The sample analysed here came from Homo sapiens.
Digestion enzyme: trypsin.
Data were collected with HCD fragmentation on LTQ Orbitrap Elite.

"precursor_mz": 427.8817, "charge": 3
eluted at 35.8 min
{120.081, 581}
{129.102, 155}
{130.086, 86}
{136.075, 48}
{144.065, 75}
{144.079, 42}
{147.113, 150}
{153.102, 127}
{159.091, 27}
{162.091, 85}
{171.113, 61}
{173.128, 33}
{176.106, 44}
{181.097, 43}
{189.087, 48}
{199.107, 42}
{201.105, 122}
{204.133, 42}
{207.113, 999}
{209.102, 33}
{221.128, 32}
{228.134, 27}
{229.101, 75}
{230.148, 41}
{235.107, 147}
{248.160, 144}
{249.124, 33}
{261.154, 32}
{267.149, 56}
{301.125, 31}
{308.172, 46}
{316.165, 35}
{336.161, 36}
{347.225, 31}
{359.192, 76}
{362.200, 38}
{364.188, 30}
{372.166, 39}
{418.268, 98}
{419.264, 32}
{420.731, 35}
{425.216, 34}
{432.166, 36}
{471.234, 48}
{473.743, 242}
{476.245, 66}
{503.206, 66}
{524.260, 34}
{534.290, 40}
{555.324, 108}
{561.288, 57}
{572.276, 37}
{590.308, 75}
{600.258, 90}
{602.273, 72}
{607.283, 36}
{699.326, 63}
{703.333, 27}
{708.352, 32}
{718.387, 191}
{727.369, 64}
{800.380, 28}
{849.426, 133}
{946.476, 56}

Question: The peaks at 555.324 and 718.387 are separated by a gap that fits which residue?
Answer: The match is tyrosine (Y): gap 163.063, residue mass 163.063.

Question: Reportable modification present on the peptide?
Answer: No reportable modification.

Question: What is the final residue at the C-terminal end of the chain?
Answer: Lysine (K)

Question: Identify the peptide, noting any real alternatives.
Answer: {"SFTPMYHAVTK": "99%"}

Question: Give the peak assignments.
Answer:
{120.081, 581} immonium F
{129.102, 155} y1-18
{130.086, 86} y1-17
{136.075, 48} immonium Y
{144.065, 75} unassigned
{144.079, 42} unassigned
{147.113, 150} y1
{153.102, 127} unassigned
{159.091, 27} unassigned
{162.091, 85} unassigned
{171.113, 61} internal AV
{173.128, 33} unassigned
{176.106, 44} unassigned
{181.097, 43} internal TP-18
{189.087, 48} unassigned
{199.107, 42} internal TP
{201.105, 122} internal PM-28
{204.133, 42} unassigned
{207.113, 999} a2
{209.102, 33} internal HA
{221.128, 32} internal FT-28
{228.134, 27} unassigned
{229.101, 75} internal PM
{230.148, 41} y2-18
{235.107, 147} b2
{248.160, 144} y2
{249.124, 33} internal FT
{261.154, 32} unassigned
{267.149, 56} unassigned
{301.125, 31} unassigned
{308.172, 46} internal HAV
{316.165, 35} y8^3+
{336.161, 36} unassigned
{347.225, 31} y3
{359.192, 76} unassigned
{362.200, 38} unassigned
{364.188, 30} unassigned
{372.166, 39} internal YHA
{418.268, 98} y4
{419.264, 32} unassigned
{420.731, 35} unassigned
{425.216, 34} y7^2+
{432.166, 36} internal MYH
{471.234, 48} internal YHAV
{473.743, 242} y8^2+
{476.245, 66} unassigned
{503.206, 66} internal MYHA
{524.260, 34} unassigned
{534.290, 40} unassigned
{555.324, 108} y5
{561.288, 57} unassigned
{572.276, 37} unassigned
{590.308, 75} unassigned
{600.258, 90} internal PMYHA
{602.273, 72} unassigned
{607.283, 36} unassigned
{699.326, 63} internal PMYHAV
{703.333, 27} unassigned
{708.352, 32} unassigned
{718.387, 191} y6
{727.369, 64} unassigned
{800.380, 28} unassigned
{849.426, 133} y7
{946.476, 56} y8